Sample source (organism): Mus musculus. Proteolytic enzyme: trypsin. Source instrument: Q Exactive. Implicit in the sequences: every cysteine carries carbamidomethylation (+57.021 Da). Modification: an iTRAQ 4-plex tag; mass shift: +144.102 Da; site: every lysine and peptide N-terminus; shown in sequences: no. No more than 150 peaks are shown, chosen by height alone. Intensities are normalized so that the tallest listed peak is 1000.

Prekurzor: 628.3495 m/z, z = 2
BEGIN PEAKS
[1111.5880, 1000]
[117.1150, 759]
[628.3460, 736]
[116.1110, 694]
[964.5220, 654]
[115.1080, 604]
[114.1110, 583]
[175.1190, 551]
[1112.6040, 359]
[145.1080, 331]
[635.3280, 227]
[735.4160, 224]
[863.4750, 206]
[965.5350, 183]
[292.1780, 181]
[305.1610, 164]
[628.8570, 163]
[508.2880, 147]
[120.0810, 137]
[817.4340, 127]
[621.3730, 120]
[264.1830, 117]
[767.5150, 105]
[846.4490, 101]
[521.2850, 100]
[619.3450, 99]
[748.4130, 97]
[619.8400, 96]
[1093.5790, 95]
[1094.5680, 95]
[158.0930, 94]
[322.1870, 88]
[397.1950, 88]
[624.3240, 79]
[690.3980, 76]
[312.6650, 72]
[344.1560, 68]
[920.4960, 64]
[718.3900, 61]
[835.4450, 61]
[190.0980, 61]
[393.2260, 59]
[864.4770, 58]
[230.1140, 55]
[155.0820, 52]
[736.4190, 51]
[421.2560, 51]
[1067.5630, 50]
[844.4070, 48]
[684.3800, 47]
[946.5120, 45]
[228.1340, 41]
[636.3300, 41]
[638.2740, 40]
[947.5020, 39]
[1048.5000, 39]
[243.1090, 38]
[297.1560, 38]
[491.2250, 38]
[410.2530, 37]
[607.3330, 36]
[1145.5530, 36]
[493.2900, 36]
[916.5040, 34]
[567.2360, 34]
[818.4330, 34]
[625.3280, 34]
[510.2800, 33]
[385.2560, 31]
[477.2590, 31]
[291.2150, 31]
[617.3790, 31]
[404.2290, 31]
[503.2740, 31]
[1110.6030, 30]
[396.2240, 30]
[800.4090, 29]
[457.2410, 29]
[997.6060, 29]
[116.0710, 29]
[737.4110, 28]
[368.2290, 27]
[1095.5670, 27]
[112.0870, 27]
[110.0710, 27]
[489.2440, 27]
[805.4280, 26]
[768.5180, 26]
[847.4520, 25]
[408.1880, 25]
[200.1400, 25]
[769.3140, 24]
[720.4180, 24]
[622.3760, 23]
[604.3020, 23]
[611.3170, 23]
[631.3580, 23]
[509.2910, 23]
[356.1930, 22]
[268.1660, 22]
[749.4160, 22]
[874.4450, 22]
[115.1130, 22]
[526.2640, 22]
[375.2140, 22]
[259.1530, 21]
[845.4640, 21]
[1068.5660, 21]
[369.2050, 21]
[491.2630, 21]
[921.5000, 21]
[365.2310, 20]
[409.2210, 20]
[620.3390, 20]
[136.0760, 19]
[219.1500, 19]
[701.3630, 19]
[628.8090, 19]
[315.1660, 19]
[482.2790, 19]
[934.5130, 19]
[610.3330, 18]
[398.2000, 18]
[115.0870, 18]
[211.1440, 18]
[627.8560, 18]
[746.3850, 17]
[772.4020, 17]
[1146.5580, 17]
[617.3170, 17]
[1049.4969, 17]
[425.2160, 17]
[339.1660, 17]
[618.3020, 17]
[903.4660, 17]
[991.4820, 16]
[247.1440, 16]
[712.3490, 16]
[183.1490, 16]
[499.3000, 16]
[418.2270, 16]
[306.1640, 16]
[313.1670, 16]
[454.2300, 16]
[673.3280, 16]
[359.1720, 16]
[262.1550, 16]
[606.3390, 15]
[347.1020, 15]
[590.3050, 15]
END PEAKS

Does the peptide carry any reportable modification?
None to report.

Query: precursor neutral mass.
Result 1254.684 Da; calc: (m/z − 1.00728) × 2.

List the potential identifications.
  FTQNLSVFR, probability 99%

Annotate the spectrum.
175.12 = y1 | 322.19 = y2 | 421.26 = y3 | 508.29 = y4 | 621.37 = y5 | 735.42 = y6 | 863.48 = y7 | 964.52 = y8 | 292.18 = b1 | 393.23 = b2 | 521.29 = b3 | 635.33 = b4 | 748.41 = b5 | 835.45 = b6 | 934.51 = b7 | 158.09 = y1-NH3 | 305.16 = y2-NH3 | 404.23 = y3-NH3 | 491.26 = y4-NH3 | 718.39 = y6-NH3 | 845.46 = y7-H2O | 846.45 = y7-NH3 | 946.51 = y8-H2O | 947.50 = y8-NH3 | 375.21 = b2-H2O | 503.27 = b3-H2O | 617.32 = b4-H2O | 618.30 = b4-NH3 | 817.43 = b6-H2O | 916.50 = b7-H2O | 264.18 = a1 | 365.23 = a2 | 493.29 = a3 | 607.33 = a4 | 720.42 = a5 | 619.35 = prec-H2O++ | 628.35 = prec++ | 200.14 = NL-CO internal | 219.15 = VF-CO internal | 228.13 = NL internal | 230.11 = TQ internal | 243.11 = QN internal | 247.14 = VF internal | 297.16 = NLS-H2O internal | 315.17 = NLS internal | 344.16 = TQN internal | 356.19 = QNL internal | 457.24 = TQNL internal | 112.09 = imm. R-NH3 | 120.08 = imm. F | 145.11 = whole tag | 114.11 = reporter | 115.11 = reporter | 115.11 = reporter | 116.11 = reporter | 117.12 = reporter | 306.16 = y2-NH3 iso1 | 509.29 = y4 iso1 | 622.38 = y5 iso1 | 636.33 = b4 iso1 | 736.42 = y6 iso1 | 749.42 = b5 iso1 | 818.43 = b6-H2O iso1 | 847.45 = y7-NH3 iso1 | 864.48 = y7 iso1

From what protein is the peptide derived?
Ran-binding protein 17 (Ranbp17, Q99NF8), residues 1058 to 1066.

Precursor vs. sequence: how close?
The theoretical m/z is 628.3494, which gives an error of +0.2 ppm.

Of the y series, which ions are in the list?
y1, y2, y3, y4, y5, y6, y7 and y8.

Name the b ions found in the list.
b1, b2, b3, b4, b5, b6 and b7.